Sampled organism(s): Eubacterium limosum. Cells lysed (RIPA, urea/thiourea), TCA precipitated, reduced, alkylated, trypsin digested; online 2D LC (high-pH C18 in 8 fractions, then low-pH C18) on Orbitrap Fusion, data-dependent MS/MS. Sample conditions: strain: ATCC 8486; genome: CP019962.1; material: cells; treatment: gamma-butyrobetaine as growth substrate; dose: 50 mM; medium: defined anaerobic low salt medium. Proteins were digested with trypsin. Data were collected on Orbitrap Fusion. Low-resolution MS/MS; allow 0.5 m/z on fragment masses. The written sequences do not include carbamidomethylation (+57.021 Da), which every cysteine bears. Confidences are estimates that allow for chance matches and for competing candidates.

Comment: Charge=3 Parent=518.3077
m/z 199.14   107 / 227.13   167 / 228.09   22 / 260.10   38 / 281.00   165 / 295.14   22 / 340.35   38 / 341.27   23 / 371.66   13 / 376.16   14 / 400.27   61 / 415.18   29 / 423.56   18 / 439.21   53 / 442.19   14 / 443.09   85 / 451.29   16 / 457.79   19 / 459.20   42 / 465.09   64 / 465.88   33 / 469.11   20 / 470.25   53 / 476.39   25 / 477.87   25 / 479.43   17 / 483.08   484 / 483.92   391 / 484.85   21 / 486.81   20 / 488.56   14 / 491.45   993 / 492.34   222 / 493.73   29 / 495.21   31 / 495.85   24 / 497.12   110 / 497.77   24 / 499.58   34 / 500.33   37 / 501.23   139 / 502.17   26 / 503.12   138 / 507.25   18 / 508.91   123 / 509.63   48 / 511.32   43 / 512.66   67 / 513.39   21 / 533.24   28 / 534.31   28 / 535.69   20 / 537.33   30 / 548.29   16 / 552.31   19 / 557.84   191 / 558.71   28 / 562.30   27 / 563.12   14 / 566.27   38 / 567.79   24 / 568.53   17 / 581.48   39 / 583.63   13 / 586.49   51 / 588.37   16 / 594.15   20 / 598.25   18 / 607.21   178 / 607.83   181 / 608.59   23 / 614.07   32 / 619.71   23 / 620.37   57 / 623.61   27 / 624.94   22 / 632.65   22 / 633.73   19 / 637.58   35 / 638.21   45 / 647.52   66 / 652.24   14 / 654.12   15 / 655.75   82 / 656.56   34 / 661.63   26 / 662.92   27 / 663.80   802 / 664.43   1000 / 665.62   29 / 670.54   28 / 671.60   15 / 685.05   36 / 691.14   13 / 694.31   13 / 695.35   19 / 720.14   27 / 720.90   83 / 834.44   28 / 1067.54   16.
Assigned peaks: 260.10 is y2 +IK, 400.27 is y7 2+, 501.23 is y9 2+ +SD, 557.84 is y10 2+ +L, 607.21 is y11 2+ +V, 663.80 is y12 2+ +I, 443.09 is y12 3+, 720.90 is y13 2+ +L, 227.13 is b2 +IL, 340.35 is b3 +I, 439.21 is b4 +V, 647.52 is b12 2+, 199.14 is a2
Candidate sequences:
* ILIVLSDGRPNDIK, 0.99
Formula: C69H121N19O21 | Theoretical neutral mass: 1551.8984 Da | Precursor error: +1.8 ppm | Share of listed intensity explained: 25% | Backbone bonds with an ion: 7 of 13 | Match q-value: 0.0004 | Precursor neutral mass: 1551.901 Da | Stretches of unproven order: S6-D7, G8-D12, I13-K14